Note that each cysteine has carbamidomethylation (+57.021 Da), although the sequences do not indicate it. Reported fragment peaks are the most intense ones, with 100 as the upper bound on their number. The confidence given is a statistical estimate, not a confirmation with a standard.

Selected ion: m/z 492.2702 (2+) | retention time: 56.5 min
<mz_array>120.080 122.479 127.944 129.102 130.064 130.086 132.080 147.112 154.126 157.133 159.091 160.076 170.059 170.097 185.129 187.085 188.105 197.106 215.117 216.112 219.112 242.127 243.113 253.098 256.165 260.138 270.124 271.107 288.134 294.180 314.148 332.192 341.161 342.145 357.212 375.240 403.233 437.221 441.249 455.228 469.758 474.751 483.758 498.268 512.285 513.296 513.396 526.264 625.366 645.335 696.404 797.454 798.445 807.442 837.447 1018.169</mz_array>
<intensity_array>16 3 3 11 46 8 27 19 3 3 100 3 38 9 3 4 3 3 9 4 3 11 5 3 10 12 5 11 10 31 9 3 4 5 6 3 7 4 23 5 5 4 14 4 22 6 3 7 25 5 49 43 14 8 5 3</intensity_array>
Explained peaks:
120.08  imm F
129.10  y1-H2O
130.09  y1-NH3
147.11  y1
157.13  int(AL-CO)
159.09  imm W
185.13  int(AL)
219.11  int(AF)
256.17  int(ALA)
260.14  a2
270.12  b2-H2O
288.13  b2
294.18  y2
341.16  b3-H2O
357.21  int(TALA)
403.23  int(ALAF)
441.25  y3
483.76  parent-NH3 2+
512.29  y4
625.37  y5
696.40  y6
797.45  y7
Match: WTALAFFK, 99%
Modifications: none
Theoretical neutral mass: 982.5276 Da
Explained intensity: 60%
Cleavages seen: 7 of 7
From protein: Cyclin-H (cyh-1, A0A7R9SUL6)
Location: 79-86
Observed mass: 982.526 Da

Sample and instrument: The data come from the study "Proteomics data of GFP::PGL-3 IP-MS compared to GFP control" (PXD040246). The specimen is from Caenorhabditis elegans. Sample details: material: embryos; treatment: heat stress (26 °C); extract: GFP-Trap immunoprecipitation. Cleaved with trypsin. Which instrument and fragmentation? Orbitrap Exploris 480 and HCD.